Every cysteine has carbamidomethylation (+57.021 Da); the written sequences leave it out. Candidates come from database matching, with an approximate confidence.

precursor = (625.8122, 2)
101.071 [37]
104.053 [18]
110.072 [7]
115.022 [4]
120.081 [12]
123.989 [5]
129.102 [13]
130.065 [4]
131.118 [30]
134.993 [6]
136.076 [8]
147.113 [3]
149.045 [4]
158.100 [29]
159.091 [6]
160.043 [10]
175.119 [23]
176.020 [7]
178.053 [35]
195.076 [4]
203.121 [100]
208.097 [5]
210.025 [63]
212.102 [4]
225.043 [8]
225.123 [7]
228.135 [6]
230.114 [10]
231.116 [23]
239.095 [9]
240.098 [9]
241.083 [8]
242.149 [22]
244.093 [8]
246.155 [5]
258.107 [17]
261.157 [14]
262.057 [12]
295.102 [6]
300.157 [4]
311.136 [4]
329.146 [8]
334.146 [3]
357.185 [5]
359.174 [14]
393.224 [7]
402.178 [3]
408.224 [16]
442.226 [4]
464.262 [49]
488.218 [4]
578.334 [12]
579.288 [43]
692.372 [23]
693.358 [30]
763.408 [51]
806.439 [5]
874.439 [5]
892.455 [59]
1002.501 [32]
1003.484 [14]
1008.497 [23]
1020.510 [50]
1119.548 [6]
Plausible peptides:
1) MVQEALDAFAR	almost certain, 99%
Modifications: none
Calculated mass: 1249.6125 Da
Error: -2.1 ppm
Intensity explained: 59%
Bonds covered: 9 of 10
Measured neutral mass: 1249.610 Da
Order taken from the database: M1-V2
Identified fragments: 101.071 -> immonium Q | 104.053 -> immonium M | 120.081 -> immonium F | 175.119 -> y1 | 203.121 -> a2 | 228.135 -> int VQ | 230.114 -> int QE-CO | 231.116 -> b2 | 240.098 -> int QE-H2O | 246.155 -> y2 | 258.107 -> int QE | 300.157 -> int ALD | 311.136 -> int QEA-H2O | 329.146 -> int QEA | 359.174 -> b3 | 393.224 -> y3 | 442.226 -> int QEAL | 464.262 -> y4 | 488.218 -> b4 | 579.288 -> y5 | 692.372 -> y6 | 763.408 -> y7 | 874.439 -> y8-H2O | 892.455 -> y8 | 1002.501 -> y9-H2O | 1003.484 -> y9-NH3 | 1020.510 -> y9

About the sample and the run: The proteins had been digested by trypsin. Tandem mass spectra were obtained on Orbitrap Fusion. Where isotope peaks gave a fragment's charge, it was converted to its singly charged m/z.